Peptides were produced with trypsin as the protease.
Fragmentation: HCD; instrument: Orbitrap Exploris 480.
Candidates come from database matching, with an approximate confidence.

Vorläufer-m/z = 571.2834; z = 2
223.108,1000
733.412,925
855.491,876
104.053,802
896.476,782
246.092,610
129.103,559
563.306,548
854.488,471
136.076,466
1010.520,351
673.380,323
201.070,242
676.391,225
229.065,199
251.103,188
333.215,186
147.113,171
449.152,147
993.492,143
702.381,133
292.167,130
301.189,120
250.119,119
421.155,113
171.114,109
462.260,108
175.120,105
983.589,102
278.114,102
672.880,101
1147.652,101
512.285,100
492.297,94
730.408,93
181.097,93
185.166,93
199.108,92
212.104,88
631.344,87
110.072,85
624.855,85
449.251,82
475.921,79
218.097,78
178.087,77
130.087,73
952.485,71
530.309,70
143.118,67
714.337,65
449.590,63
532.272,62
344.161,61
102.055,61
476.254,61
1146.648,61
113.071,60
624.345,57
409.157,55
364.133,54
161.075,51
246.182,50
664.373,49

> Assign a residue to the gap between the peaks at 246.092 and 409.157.
Taking the difference yields 163.065, in agreement with tyrosine (Y), residue mass 163.063.

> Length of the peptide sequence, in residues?
The peptide is 10 residues long.

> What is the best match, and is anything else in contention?
MNYGITESVK (0.99)

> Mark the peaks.
102.055 = immonium E, 104.053 = immonium M, 129.103 = y1-H2O, 130.087 = y1-NH3, 136.076 = immonium Y, 143.118 = int(GI-CO), 147.113 = y1, 171.114 = int(GI), 218.097 = a2, 229.065 = b2-NH3, 246.092 = b2, 246.182 = y2, 250.119 = int(NY-CO), 278.114 = int(NY), 333.215 = y3, 409.157 = b3, 449.152 = b4-NH3, 462.260 = y4, 563.306 = y5, 676.391 = y6, 733.412 = y7, 896.476 = y8, 993.492 = y9-NH3, 1010.520 = y9

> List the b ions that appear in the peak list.
b2 and b3.